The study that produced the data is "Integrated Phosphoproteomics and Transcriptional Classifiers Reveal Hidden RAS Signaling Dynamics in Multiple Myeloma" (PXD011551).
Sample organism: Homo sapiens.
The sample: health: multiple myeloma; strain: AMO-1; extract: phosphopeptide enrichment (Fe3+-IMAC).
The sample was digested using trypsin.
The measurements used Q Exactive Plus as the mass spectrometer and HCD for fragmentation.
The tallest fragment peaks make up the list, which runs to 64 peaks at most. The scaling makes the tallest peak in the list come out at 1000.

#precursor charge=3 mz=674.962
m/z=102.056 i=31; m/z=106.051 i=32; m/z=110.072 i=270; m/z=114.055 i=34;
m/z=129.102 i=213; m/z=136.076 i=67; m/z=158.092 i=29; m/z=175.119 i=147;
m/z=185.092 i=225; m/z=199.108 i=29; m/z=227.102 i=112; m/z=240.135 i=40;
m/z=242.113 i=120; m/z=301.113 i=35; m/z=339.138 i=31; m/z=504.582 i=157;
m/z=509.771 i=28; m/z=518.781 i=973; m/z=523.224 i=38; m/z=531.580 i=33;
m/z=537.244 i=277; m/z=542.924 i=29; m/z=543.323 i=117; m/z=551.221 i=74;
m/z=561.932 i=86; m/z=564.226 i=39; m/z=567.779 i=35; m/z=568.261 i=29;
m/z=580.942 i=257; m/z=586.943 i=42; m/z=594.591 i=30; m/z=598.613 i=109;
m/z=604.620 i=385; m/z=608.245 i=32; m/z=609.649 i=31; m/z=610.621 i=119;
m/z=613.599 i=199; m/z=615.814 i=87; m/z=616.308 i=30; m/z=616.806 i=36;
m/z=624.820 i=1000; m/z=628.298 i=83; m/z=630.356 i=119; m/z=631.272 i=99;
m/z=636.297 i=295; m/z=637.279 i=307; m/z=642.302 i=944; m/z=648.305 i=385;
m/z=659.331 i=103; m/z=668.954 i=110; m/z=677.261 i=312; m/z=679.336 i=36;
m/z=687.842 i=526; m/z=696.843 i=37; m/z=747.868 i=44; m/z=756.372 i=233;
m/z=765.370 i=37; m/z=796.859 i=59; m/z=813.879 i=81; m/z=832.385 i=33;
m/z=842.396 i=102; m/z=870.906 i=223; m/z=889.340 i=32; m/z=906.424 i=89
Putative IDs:
#1 [Acetyl]-AAGGDHGS[Phospho]PDSYRSPLASR (99%)
Formula: C80H124N27O33P
Monoisotopic mass: 2021.8592 Da
Share of listed intensity explained: 69%
Backbone bonds with an ion: 10 of 18
Order taken from the database: G4-H6, P9-D10, S11-R13, P15-S18
Matched peaks:
y11++ 624.82
y9++ 518.78
parent-H3PO4+++ 642.30
y13-H3PO4++ 687.84
b8-H3PO4 677.26
y18+++ 637.28
imm(H) 110.07
y14-H3PO4++ 756.37
b2 185.09
y17-H3PO4++ 870.91
y17+++ 613.60
y1 175.12
b3 242.11
y6 630.36
y5 543.32
parent-H2O+++ 668.95
y12-H3PO4++ 659.33
y16-H3PO4++ 842.40
y18-H3PO4++ 906.42
y11-H2O++ 615.81
y15-H3PO4++ 813.88
b6 551.22
imm(Y) 136.08
b16-H3PO4++ 796.86
a6 523.22
y11-NH3++ isotope 616.81
y10-NH3++ 567.78
int. AGGD 301.11
b1 114.06
b17-H3PO4++ 832.39
b7 608.25
b10-H3PO4 889.34
b8-H3PO4++ 339.14
y16+++ 594.59
y11-NH3++ 616.31
y1-NH3 158.09
y9-H2O++ 509.77